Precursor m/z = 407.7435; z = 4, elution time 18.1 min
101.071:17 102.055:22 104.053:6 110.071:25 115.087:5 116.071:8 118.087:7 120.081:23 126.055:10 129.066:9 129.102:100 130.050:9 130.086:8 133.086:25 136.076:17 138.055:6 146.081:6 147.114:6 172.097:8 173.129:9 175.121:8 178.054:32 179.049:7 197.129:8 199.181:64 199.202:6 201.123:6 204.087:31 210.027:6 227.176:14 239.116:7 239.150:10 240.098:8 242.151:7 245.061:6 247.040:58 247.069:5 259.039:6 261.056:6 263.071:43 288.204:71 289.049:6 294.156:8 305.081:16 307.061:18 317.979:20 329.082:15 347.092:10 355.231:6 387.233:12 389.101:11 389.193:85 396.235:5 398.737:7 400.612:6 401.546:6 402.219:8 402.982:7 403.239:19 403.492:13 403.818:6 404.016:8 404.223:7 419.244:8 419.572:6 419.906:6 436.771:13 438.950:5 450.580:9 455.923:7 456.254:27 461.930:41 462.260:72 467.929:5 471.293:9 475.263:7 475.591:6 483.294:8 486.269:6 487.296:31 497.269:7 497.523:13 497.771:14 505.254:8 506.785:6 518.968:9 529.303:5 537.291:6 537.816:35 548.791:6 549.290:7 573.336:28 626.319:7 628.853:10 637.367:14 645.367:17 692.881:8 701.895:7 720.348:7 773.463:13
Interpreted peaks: {"101.071": "Q immonium", "175.121": "y1", "199.181": "a2", "227.176": "b2", "288.204": "y2", "355.231": "b3", "387.233": "y6++", "403.239": "p-H2O++++", "403.492": "p-NH3++++", "436.771": "y7++", "467.929": "y12+++", "483.294": "b4", "486.269": "int(KNKD)", "487.296": "y8++", "529.303": "y9-NH3++", "537.816": "y9++", "573.336": "y10++", "628.853": "y11-NH3++", "637.367": "y11++", "645.367": "y5", "692.881": "y12-NH3++", "773.463": "y6"}
Proposed peptides:
* LIQQATTVKNKDIR 0.99
Modifications: none | Elemental formula: C70H126N22O22 | Calculated mass: 1626.9417 Da | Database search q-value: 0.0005 | Protein's organism: Homo sapiens | Neutral mass: 1626.945 Da

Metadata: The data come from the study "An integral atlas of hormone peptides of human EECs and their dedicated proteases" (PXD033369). Source organism: Homo sapiens. The sample: genotype: wild type. The peptides were measured without protease digestion. The instrument was Orbitrap Exploris 480.